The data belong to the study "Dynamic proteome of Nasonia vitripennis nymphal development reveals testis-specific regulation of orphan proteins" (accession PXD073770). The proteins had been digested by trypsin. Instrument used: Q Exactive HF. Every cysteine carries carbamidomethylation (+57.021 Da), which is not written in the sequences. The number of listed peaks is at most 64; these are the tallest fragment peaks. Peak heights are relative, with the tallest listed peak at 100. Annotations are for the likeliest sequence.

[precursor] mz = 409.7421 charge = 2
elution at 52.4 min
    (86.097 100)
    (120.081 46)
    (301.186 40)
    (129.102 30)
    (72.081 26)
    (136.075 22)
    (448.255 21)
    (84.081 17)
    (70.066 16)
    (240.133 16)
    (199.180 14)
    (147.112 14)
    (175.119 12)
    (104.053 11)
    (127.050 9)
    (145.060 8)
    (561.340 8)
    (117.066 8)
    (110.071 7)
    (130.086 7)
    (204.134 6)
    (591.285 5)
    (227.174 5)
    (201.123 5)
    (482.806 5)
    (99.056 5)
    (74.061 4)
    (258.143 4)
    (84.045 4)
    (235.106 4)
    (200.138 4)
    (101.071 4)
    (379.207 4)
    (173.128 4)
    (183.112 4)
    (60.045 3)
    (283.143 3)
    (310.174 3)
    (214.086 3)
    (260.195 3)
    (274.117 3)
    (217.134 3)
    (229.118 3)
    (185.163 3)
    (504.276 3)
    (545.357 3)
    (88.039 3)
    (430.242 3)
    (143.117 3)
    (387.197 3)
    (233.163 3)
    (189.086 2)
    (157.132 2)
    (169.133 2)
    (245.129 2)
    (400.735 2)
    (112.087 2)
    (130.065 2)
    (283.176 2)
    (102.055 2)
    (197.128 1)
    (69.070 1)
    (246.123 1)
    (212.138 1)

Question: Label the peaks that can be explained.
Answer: 147.112 [y(1) +K], 204.134 [y(2) +G], 301.186 [y(3) +P], 448.255 [y(4) +F], 561.340 [y(5) +L], 145.060 [b(2) +GS], 258.143 [b(3) +L], 129.102 [y(1)-H2O], 130.086 [y(1)-NH3], 283.176 [y(3)-H2O], 430.242 [y(4)-H2O], 127.050 [b(2)-H2O], 240.133 [b(3)-H2O], 117.066 [a(2)], 400.735 [precursor-H2O 2+], 173.128 [int SL-CO], 183.112 [int SL-H2O], 199.180 [int LL-CO], 201.123 [int SL], 217.134 [int FP-CO], 227.174 [int LL], 245.129 [int FP], 60.045 [imm S], 70.066 [imm P], 84.081 [imm K-NH3], 86.097 [imm L/I], 120.081 [imm F]

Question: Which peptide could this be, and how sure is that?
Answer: GSLLFPGK [99%]

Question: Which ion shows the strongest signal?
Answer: m/z 86.097 = imm L/I; the immonium ion of leucine or isoleucine.

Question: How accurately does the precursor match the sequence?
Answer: The theoretical value, m/z 409.7422, yields a relative error of -0.2 ppm.

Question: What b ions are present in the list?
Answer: b2 and b3.

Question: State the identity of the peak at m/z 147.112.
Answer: Peak at m/z 147.112, assigned y(1): the last residue (K), charge 1+.